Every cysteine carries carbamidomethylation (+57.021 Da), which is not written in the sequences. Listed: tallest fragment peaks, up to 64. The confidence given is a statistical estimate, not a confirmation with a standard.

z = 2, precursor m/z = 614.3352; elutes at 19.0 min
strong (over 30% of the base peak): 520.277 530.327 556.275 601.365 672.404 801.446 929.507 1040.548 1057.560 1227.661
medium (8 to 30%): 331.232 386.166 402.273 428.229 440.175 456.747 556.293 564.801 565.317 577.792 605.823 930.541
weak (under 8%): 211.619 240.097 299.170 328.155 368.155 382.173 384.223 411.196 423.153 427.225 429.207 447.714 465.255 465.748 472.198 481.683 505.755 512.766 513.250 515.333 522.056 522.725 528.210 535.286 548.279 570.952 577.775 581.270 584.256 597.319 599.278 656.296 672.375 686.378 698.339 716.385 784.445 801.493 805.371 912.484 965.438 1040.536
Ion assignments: y3 +LAK = 331.23 | y4 +A = 402.27 | y6 +GA = 530.33 | y7 +A = 601.37 | y8 +A = 672.40 | y9 +Q(deam) = 801.45 | y10 +Q = 929.51 | y10++ = 465.26 | y11 +Q = 1057.56 | y12++ +A = 564.80 | b3 +VAQ = 299.17 | b4 +Q = 427.23 | b5 +Q(deam) = 556.28 | b7 +AA = 698.34 | y10-NH3 = 912.48 | y10-NH3++ = 456.75 | y11-NH3 = 1040.54 | y12-NH3++ = 556.29 | precursor-NH3++ = 605.82 | precursor = 1227.66 | internal-QQQ(deam) = 386.17
Call: VAQQQ(deam)AAGAALAK, 99%
Mods: deamidation on Q5
Chemical formula: C52H90N16O18
Bond coverage: 9 of 12
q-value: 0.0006
Source protein: Lipoprotein (CCNA_01445, A0A0H3C6J5)
Position in protein: 76-88

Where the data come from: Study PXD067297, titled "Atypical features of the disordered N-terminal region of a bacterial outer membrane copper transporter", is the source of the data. In terms of species, the sample is from Caulobacter vibrioides NA1000. Conditions of this sample: strain: NA1000; medium: PYE. Proteins were proteolysed with trypsin. Acquisition was done on timsTOF Pro.